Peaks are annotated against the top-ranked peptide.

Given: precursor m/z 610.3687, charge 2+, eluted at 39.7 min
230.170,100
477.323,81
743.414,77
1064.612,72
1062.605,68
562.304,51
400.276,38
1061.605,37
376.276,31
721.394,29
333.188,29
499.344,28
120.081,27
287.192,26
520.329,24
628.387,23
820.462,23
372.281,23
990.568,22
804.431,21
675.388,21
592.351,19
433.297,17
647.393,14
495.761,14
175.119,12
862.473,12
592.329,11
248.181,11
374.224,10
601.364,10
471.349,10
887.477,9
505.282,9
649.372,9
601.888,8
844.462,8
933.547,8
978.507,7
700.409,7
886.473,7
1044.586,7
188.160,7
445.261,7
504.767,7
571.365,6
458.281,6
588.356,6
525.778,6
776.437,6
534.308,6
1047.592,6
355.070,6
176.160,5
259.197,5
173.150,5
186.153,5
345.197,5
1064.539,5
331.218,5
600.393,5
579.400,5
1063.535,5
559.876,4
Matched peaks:
y1: 376.276
y2: 477.323
y3: 592.351
y4: 721.394
y5: 820.462
y6: 933.547
b1: 287.192
b2: 400.276
b3: 499.344
b4: 628.387
b5: 743.414
b6: 844.462
a1: 259.197
a2: 372.281
a3: 471.349
a4: 600.393
p-H2O 2+: 601.364
intact tag: 230.170
Likeliest peptide: [+229.1629]-GLVEDTK[+229.1629]
Certainty: very strong, 99%
Modified residues: a TMT 6/10/11-plex tag on the N-terminus and a TMT 6/10/11-plex tag on K7
Formula: C48[13C]8H96N10[15N]2O17
Explained intensity: 46%
Observed mass: 1218.723 Da

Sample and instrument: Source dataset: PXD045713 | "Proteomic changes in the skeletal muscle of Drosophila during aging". The sample under study is from Drosophila melanogaster. Proteins were digested with trypsin. Spectra from Orbitrap Fusion, fragmentation method HCD.